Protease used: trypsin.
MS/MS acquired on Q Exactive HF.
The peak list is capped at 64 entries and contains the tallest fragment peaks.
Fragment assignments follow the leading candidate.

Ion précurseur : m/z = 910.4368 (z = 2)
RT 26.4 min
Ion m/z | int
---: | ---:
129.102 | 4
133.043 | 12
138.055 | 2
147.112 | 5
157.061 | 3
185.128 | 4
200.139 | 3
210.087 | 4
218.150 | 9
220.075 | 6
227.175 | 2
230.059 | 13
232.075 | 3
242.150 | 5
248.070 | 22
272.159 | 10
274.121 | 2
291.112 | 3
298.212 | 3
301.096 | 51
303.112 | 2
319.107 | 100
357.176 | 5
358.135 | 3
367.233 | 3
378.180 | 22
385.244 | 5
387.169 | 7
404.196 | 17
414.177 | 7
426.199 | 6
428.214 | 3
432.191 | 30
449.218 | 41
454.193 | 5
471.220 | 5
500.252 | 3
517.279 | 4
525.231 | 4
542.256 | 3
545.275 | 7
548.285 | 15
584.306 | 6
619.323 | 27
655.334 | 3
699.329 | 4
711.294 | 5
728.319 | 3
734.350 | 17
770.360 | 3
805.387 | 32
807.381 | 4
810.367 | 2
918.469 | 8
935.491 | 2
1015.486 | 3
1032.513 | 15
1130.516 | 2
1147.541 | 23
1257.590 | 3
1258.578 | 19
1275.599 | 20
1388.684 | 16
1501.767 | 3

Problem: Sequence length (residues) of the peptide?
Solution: 17 residues long.

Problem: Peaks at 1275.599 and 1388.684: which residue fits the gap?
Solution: Delta = 113.085; match: leucine or isoleucine (L/I) (residue mass 113.084).

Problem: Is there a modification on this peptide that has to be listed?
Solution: Yes, the peptide bears carbamidomethylation on C1 and carbamidomethylation on C15.

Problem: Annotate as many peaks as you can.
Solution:
y1 +K 147.112
y2 +A 218.150
y3 +C[+57.0215] 378.180
y4 +A 449.218
y5 +V 548.285
y6 +A 619.323
y7 +D 734.350
y8 +A 805.387
y9 +I 918.469
y10 +N 1032.513
y11 +D 1147.541
y12 +Q 1275.599
y13 +L 1388.684
y14 +L 1501.767
b2 +C[+57.0215]S 248.070
b3 +A 319.107
b4 +L 432.191
b5 +L 545.275
b9 1015.486
y1-H2O 129.102
y2-H2O 200.139
y11-NH3 1130.516
y12-H2O 1257.590
y12-NH3 1258.578
b2-H2O 230.059
b3-H2O 301.096
b4-H2O 414.177
a1 133.043
a2 220.075
a3 291.112
a4 404.196
a5 517.279
int. AL 185.128
int. LL 227.175
int. AC[+57.0215] 232.075
int. LQ 242.150
int. SAL 272.159
int. ALL 298.212
int. AC[+57.0215]A 303.112
int. LQD 357.176
int. QDN 358.135
int. SALL 385.244
int. LQDN 471.220

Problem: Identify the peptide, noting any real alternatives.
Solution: C[+57.0215]SALLQDNIADAVAC[+57.0215]AK 99%

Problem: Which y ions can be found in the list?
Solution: y1, y2, y3, y4, y5, y6, y7, y8, y9, y10, y11, y12, y13 and y14.